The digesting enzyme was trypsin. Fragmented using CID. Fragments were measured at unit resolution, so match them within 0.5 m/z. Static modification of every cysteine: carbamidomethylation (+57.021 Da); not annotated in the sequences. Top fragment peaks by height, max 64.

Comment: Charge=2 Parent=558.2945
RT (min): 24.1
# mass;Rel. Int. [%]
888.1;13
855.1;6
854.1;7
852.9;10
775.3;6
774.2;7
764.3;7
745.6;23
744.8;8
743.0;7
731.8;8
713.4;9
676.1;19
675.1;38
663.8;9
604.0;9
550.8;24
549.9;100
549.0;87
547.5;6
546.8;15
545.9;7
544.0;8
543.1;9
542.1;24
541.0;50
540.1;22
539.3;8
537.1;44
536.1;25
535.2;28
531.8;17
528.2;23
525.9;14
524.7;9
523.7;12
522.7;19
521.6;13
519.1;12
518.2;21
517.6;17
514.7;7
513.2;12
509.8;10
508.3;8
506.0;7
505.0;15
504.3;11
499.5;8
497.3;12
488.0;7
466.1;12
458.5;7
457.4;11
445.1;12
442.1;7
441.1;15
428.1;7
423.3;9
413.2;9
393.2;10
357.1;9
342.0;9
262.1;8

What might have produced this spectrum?
INNVAENVSR
Conf.: 0.98

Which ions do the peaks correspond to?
{"y2": 262.1, "b3": 342.0, "a4": 413.2, "b4": 441.1, "precursor-H2O++": 549.0, "y5": 604.0, "y6": 675.1, "y6 13C": 676.1, "y7": 774.2, "y8": 888.1}

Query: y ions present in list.
y2, y5, y6, y7 and y8.

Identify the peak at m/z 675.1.
At m/z 675.1: y6, corresponding to the last 6 residues (AENVSR), charge 1+.